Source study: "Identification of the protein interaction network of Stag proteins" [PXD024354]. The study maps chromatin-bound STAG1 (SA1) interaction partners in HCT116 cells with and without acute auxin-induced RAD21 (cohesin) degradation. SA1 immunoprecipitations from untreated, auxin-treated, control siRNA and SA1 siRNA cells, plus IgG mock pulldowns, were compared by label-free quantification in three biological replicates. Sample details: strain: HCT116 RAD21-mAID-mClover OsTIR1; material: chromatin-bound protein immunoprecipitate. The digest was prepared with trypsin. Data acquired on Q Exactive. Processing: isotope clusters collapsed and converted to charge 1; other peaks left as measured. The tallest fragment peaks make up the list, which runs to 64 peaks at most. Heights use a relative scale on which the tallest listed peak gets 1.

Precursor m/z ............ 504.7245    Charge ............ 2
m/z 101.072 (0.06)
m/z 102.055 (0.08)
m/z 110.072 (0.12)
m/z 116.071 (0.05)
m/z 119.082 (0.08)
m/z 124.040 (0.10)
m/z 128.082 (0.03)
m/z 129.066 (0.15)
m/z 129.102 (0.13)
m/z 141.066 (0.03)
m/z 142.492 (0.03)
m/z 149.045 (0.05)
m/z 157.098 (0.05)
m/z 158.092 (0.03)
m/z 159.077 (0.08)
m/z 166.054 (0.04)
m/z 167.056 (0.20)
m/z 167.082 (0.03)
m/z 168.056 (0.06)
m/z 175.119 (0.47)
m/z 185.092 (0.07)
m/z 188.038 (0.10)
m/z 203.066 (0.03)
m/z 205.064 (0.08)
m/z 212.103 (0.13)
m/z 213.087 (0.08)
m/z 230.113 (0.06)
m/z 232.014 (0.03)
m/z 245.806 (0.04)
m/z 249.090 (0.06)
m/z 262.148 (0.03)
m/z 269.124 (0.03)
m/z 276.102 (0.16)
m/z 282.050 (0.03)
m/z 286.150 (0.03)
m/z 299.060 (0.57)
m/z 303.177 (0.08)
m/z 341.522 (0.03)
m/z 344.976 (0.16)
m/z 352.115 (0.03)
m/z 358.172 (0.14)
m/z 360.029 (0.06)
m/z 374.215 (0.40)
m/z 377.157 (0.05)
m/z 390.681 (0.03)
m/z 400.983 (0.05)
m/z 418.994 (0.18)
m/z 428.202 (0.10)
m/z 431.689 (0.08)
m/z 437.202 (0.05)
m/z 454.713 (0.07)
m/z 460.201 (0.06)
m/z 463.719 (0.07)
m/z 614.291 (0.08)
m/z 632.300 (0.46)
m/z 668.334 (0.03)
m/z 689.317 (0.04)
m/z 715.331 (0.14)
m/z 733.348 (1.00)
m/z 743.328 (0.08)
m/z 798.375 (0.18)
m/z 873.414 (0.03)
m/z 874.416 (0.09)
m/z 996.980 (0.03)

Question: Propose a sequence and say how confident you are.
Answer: AGM[Oxidation]TEEAQR
How sure: secure, 99%

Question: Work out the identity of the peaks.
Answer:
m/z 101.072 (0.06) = a2
m/z 102.055 (0.08) = imm E
m/z 110.072 (0.12) = n/a
m/z 116.071 (0.05) = n/a
m/z 119.082 (0.08) = n/a
m/z 124.040 (0.10) = n/a
m/z 128.082 (0.03) = n/a
m/z 129.066 (0.15) = b2
m/z 129.102 (0.13) = n/a
m/z 141.066 (0.03) = n/a
m/z 142.492 (0.03) = n/a
m/z 149.045 (0.05) = n/a
m/z 157.098 (0.05) = n/a
m/z 158.092 (0.03) = y1-NH3
m/z 159.077 (0.08) = n/a
m/z 166.054 (0.04) = n/a
m/z 167.056 (0.20) = n/a
m/z 167.082 (0.03) = n/a
m/z 168.056 (0.06) = n/a
m/z 175.119 (0.47) = y1
m/z 185.092 (0.07) = n/a
m/z 188.038 (0.10) = n/a
m/z 203.066 (0.03) = n/a
m/z 205.064 (0.08) = internal-GM[Oxidation]
m/z 212.103 (0.13) = b3-CH4SO
m/z 213.087 (0.08) = n/a
m/z 230.113 (0.06) = n/a
m/z 232.014 (0.03) = n/a
m/z 245.806 (0.04) = n/a
m/z 249.090 (0.06) = internal-M[Oxidation]T
m/z 262.148 (0.03) = n/a
m/z 269.124 (0.03) = n/a
m/z 276.102 (0.16) = b3
m/z 282.050 (0.03) = n/a
m/z 286.150 (0.03) = y2-NH3
m/z 299.060 (0.57) = n/a
m/z 303.177 (0.08) = y2
m/z 341.522 (0.03) = n/a
m/z 344.976 (0.16) = n/a
m/z 352.115 (0.03) = n/a
m/z 358.172 (0.14) = y6-H2O 2+
m/z 360.029 (0.06) = n/a
m/z 374.215 (0.40) = y3
m/z 377.157 (0.05) = n/a
m/z 390.681 (0.03) = n/a
m/z 400.983 (0.05) = n/a
m/z 418.994 (0.18) = n/a
m/z 428.202 (0.10) = n/a
m/z 431.689 (0.08) = y7-H2O 2+
m/z 437.202 (0.05) = n/a
m/z 454.713 (0.07) = n/a
m/z 460.201 (0.06) = y8-H2O 2+
m/z 463.719 (0.07) = n/a
m/z 614.291 (0.08) = y5-H2O
m/z 632.300 (0.46) = y5
m/z 668.334 (0.03) = n/a
m/z 689.317 (0.04) = n/a
m/z 715.331 (0.14) = y6-H2O
m/z 733.348 (1.00) = y6
m/z 743.328 (0.08) = n/a
m/z 798.375 (0.18) = n/a
m/z 873.414 (0.03) = n/a
m/z 874.416 (0.09) = n/a
m/z 996.980 (0.03) = n/a

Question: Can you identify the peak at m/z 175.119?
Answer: The peak at m/z 175.119 is y1: the last residue (R), charge 1+.

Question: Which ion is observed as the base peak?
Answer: Peak at m/z 733.348, assigned y6: the last 6 residues (TEEAQR), charge 1+.

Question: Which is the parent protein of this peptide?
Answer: Nuclear pore complex protein Nup107 (NUP107, P57740), residues 356 to 364.